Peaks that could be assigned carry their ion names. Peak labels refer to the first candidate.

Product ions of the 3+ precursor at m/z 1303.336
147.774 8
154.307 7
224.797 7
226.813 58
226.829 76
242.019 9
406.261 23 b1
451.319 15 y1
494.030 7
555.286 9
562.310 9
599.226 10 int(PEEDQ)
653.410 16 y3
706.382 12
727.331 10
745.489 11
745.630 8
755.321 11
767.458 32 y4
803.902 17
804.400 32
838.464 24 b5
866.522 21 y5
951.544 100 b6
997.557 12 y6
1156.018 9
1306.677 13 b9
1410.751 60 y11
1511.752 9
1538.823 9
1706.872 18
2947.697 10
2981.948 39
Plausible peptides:
1) [+304.2071]-TPTSFLPEEDQGVFMTTAQLPSGATMVNTTK[+304.2071] (90%)
Modified residues: a TMTpro tag on the N-terminus and a TMTpro tag on K31 | Elemental formula: C159[13C]14H277N37[15N]4O56S2 | Monoisotopic mass: 3906.9880 Da | Share of listed intensity explained: 46% | Backbone bonds with an ion: 10 of 30 | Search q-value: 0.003 | Precursor neutral mass: 3906.986 Da | Order not fixed by the main ion series: P2-F5, P7-E9, D10-L20, P21-T25

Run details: The peptides come from proteins digested with trypsin. Tandem mass spectra were obtained on Orbitrap Fusion Lumos.